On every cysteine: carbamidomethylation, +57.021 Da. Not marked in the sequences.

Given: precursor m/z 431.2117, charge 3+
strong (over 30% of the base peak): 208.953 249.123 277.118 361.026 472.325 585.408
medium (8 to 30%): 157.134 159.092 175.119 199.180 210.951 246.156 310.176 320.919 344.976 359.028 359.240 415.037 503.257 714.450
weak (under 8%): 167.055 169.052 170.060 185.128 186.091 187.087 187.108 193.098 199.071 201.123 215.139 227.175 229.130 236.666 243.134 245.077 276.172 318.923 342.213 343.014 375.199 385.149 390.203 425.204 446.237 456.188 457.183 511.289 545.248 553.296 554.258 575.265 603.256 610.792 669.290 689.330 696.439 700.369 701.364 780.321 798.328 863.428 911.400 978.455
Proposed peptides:
* ALEDYFKDYK	90%
Modifications: none
Molecular formula: C61H86N12O19
Monoisotopic mass: 1290.6132 Da
Precursor mass error: +0.0 ppm
Cleavages seen: 8 of 9
Protein: diguanylate cyclase (aq_689, O66912)
Fragment ions:
157.134: a(2)
185.128: b(2)
310.176: y(2)
425.204: y(3)
545.248: y(8)-H2O++
553.296: y(4)
554.258: y(8)++
610.792: y(9)++
700.369: y(5)
863.428: y(6)
978.455: y(7)
Further peaks fit a co-eluting peptide: FELIIAR (2+), giving y(1) 175.119, y(2) 246.156, b(2) 277.118, y(3) 359.240, b(3) 390.203, y(4) 472.325, y(5) 585.408, y(6) 714.450

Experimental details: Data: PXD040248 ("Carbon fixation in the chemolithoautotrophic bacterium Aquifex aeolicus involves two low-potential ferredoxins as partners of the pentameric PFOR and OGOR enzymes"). organism=Aquifex aeolicus. Sample details: strain: VF5; material: cells; medium: SME mineral medium with H2/CO2 and thiosulfate; time: late exponential phase; extract: soluble fraction. Protease used: trypsin. Fragmentation by HCD; spectra measured on Q Exactive.